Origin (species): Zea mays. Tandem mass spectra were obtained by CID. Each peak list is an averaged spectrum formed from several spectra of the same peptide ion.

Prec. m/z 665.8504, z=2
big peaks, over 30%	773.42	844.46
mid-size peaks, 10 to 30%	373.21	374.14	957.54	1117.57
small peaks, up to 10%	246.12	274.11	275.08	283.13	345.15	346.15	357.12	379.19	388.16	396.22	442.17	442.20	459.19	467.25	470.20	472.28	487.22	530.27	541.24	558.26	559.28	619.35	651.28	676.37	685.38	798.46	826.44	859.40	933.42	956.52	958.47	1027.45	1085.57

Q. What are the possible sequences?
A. VNC(cam)IAPGFVPTR
ID confidence: 99%

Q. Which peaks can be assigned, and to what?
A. [(773.42, "y7"), (844.46, "y8"), (957.54, "y9"), (374.14, "b3"), (373.21, "y3"), (1117.57, "y10"), (459.19, "internal NC(cam)IA"), (558.26, "b5"), (676.37, "y6"), (487.22, "b4"), (388.16, "internal NC(cam)I"), (472.28, "y4"), (559.28, "y10^2"), (442.20, "internal C(cam)IAP"), (346.15, "a3"), (345.15, "internal C(cam)IA"), (541.24, "b5-17"), (958.47, "b9"), (275.08, "internal NC(cam)"), (530.27, "a5"), (246.12, "internal C(cam)I-28"), (274.11, "internal C(cam)I"), (470.20, "b4-17"), (619.35, "y5"), (859.40, "b8"), (357.12, "b3-17"), (826.44, "y8-18")]

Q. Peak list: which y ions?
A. y3, y4, y5, y6, y7, y8, y9 and y10.

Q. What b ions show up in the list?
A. b3, b4, b5, b8 and b9.

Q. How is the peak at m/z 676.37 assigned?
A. The peak at m/z 676.37 comes from y6, that is, the last 6 residues (GFVPTR), charge 1+.